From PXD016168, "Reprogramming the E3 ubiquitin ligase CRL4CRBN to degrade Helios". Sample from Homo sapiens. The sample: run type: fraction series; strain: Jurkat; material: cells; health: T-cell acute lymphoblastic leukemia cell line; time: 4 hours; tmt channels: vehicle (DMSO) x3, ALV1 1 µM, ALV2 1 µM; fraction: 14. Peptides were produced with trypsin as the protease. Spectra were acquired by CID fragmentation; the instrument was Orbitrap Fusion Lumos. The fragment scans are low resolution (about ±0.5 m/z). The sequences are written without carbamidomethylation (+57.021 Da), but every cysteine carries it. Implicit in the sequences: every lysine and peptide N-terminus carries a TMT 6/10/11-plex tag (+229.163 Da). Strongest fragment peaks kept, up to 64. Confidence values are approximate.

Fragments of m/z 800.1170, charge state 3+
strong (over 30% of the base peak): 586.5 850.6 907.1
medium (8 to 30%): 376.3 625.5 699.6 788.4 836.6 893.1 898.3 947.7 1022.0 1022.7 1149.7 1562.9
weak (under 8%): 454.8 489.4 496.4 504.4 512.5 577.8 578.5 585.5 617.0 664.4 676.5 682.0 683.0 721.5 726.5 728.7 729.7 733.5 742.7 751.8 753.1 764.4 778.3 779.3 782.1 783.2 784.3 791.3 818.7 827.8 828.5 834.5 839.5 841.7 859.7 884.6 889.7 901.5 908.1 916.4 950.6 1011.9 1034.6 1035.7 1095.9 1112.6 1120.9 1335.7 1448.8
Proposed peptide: FSQELLSN[Deamidated]GELNHLPLK 98%
Explained intensity: 67%; Cleavages seen: 12 of 16; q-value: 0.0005; Protein: Nucleolar transcription factor 1 (UBTF, P17480); Residues: 578-594; Species: Homo sapiens; Order taken from the database: F1-E4, G9-E10
Peak annotations:
mz,ion
376.3,y1
489.4,y2
586.5,y3
625.5,y9²⁺
699.6,y4
721.5,b4
726.5,y11²⁺
782.1,b12²⁺
818.7,y5-H2O
834.5,b5
836.6,y5
839.5,y13²⁺
850.6,b13²⁺
898.3,b14-H2O²⁺
907.1,b14²⁺
947.7,b6
950.6,y6
1034.6,b7
1035.7,b7+i
1149.7,b8
1335.7,b10
1448.8,b11
1562.9,b12